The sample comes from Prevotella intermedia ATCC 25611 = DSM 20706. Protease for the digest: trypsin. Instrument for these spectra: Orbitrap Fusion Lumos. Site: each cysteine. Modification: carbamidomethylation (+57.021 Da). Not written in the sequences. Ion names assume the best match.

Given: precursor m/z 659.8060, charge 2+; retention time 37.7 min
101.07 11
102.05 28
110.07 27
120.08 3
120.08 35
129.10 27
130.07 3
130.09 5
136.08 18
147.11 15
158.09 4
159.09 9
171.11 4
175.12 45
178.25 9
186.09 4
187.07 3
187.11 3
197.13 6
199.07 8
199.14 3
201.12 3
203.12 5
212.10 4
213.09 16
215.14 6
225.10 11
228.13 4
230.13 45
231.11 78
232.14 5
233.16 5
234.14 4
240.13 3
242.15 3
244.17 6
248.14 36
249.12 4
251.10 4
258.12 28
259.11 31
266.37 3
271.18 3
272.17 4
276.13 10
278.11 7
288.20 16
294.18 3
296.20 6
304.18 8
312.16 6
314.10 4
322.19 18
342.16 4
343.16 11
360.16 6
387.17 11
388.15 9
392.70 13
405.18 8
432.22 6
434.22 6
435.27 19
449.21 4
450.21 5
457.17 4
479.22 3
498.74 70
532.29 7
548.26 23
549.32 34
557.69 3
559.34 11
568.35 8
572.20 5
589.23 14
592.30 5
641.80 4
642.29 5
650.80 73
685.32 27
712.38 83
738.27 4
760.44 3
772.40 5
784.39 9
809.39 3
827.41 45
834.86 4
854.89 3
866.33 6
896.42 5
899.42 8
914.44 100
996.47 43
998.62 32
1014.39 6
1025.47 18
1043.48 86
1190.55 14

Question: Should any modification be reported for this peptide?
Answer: No, none.

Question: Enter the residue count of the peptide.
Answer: Its length is 10 residues.

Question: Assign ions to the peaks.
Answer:
y1 +R: 175.12
y2 +I: 288.20
y3 +F: 435.27
y4 +N: 549.32
y5 +Y: 712.38
y6 +D: 827.41
y7 +S: 914.44
y8 +E: 1043.48
y9 +F: 1190.55
b2 +QF: 276.13
b3 +E: 405.18
y1-NH3: 158.09
y2-NH3: 271.18
y4-NH3: 532.29
y6-H2O: 809.39
y7-H2O: 896.42
y8-H2O: 1025.47
b2-H2O: 258.12
b2-NH3: 259.11
b3-H2O: 387.17
b3-NH3: 388.15
b5-H2O: 589.23
b7-H2O: 866.33
b8-NH3: 1014.39
a1: 101.07
a2: 248.14
prec-H2O²⁺: 650.80
int(YN): 278.11
Imm-E: 102.05
Imm-F: 120.08
Imm-Y: 136.08

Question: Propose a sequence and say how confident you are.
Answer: QFESDYNFIR
Match confidence: secure
Runners-up: nothing close

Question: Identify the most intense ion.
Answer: What appears at m/z 914.44 is y7, namely the last 7 residues (SDYNFIR), charge 1+.

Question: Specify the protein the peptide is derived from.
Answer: Uncharacterized protein (CTM62_12140, A0A2D3LA74), residues 116 to 125 (shared; other genes: 6).